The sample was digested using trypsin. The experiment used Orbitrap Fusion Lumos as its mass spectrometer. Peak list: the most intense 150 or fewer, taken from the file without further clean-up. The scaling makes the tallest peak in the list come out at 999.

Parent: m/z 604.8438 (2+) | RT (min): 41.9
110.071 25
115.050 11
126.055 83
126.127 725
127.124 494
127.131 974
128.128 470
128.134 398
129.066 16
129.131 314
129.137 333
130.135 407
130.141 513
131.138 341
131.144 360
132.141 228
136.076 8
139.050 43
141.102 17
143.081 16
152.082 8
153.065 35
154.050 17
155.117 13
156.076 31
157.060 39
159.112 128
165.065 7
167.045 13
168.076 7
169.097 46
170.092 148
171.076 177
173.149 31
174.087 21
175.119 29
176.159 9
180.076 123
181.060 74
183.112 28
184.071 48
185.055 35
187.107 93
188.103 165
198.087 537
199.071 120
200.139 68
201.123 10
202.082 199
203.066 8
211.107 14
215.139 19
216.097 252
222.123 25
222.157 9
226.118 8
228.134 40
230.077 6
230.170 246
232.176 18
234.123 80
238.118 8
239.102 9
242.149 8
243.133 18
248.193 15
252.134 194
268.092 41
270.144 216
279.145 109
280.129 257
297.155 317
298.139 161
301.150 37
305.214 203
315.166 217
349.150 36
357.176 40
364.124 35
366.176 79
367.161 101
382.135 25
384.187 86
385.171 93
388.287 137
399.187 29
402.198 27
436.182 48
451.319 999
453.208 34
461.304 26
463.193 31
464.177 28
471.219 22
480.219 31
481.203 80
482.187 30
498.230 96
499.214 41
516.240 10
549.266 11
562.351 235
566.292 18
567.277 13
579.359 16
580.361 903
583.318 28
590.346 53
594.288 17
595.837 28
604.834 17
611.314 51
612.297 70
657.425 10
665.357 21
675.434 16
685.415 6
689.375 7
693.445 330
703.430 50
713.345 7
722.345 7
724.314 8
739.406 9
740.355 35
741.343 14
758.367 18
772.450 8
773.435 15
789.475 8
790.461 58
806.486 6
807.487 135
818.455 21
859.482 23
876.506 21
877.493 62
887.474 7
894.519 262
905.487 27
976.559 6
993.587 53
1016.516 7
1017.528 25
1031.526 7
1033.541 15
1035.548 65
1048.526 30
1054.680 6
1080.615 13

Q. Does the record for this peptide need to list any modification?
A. Yes. What should be reported: a TMTpro tag on K8.

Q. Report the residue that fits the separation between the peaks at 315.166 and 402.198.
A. Measured gap 87.032 versus residue mass 87.032: a match to serine (S).

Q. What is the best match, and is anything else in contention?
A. QSVSNLEK[TMTpro] (99%)

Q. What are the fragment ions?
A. y1 at 451.319 | y2 at 580.361 | y3 at 693.445 | y4 at 807.487 | y5 at 894.519 | y6 at 993.587 | y7 at 1080.615 | b2 at 216.097 | b3 at 315.166 | b4 at 402.198 | b5 at 516.240 | b7 at 758.367 | y2-H2O at 562.351 | y3-H2O at 675.434 | y4-H2O at 789.475 | y4-NH3 at 790.461 | y5-H2O at 876.506 | y5-NH3 at 877.493 | y6-NH3 at 976.559 | b2-H2O at 198.087 | b2-NH3 at 199.071 | b3-H2O at 297.155 | b3-NH3 at 298.139 | b4-H2O at 384.187 | b4-NH3 at 385.171 | b5-H2O at 498.230 | b5-NH3 at 499.214 | b6-H2O at 611.314 | b6-NH3 at 612.297 | b7-H2O at 740.355 | b7-NH3 at 741.343 | a2 at 188.103 | precursor-H2O 2+ at 595.837 | internal-SV-CO at 159.112 | internal-SV-H2O at 169.097 | internal-SN-CO at 174.087 | internal-SN-H2O at 184.071 | internal-SV at 187.107 | internal-NL-CO at 200.139 | internal-SN at 202.082 | internal-LE-CO at 215.139 | internal-NL at 228.134 | internal-LE at 243.133 | internal-VSN at 301.150 | internal-NLE at 357.176 | intact tag at 305.214 | reporter at 126.127 | reporter at 127.124 | reporter at 127.131 | reporter at 128.128 | reporter at 128.134 | reporter at 129.131 | reporter at 129.137 | reporter at 130.135 | reporter at 130.141 | reporter at 131.138 | reporter at 131.144 | reporter at 132.141

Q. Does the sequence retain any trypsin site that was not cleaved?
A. No.

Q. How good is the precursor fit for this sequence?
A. Taking 604.8439 as the calculated m/z, the error equals -0.2 ppm.